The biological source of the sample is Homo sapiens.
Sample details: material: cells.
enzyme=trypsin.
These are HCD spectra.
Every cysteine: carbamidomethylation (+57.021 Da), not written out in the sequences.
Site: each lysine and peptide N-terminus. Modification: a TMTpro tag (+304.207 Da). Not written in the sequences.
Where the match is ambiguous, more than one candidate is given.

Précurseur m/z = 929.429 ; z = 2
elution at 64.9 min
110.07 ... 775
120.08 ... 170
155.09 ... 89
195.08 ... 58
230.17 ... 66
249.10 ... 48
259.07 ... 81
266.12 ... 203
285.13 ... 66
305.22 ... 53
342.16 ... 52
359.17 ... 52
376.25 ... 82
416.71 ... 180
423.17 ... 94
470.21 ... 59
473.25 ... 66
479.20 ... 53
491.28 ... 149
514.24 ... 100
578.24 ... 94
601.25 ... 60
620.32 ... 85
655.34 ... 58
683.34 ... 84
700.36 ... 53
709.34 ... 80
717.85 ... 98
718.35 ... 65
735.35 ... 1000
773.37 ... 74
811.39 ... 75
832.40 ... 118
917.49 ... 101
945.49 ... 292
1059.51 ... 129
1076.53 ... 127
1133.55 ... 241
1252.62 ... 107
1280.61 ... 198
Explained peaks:
| m/z | ion |
|---|---|
| 110.07 | immonium H |
| 120.08 | immonium F |
| 266.12 | int(HQ) |
| 285.13 | int(FH) |
| 305.22 | whole tag |
| 342.16 | int(GFH) |
| 376.25 | b1 |
| 423.17 | y3-18 |
| 470.21 | int(GFHQ) |
| 491.28 | b2 |
| 514.24 | y4-64 |
| 578.24 | y4 |
| 620.32 | b3 |
| 683.34 | int(PIMGFH) |
| 709.34 | b10^2 |
| 735.35 | b4 |
| 773.37 | b11^2 |
| 832.40 | b5 |
| 917.49 | a6 |
| 945.49 | b6 |
| 1059.51 | y9-64 |
| 1076.53 | b7 |
| 1133.55 | b8 |
| 1252.62 | a9 |
| 1280.61 | b9 |
Candidate sequences:
  ADEDPIMGFHQM[Oxidation]F, very high
Modified residues: oxidation on M12 | Formula: C76[13C]7H121N17[15N]2O25S2 | Monoisotopic mass: 1856.8398 Da | Measured neutral mass: 1856.843 Da | Specificity: one end was not made by the enzyme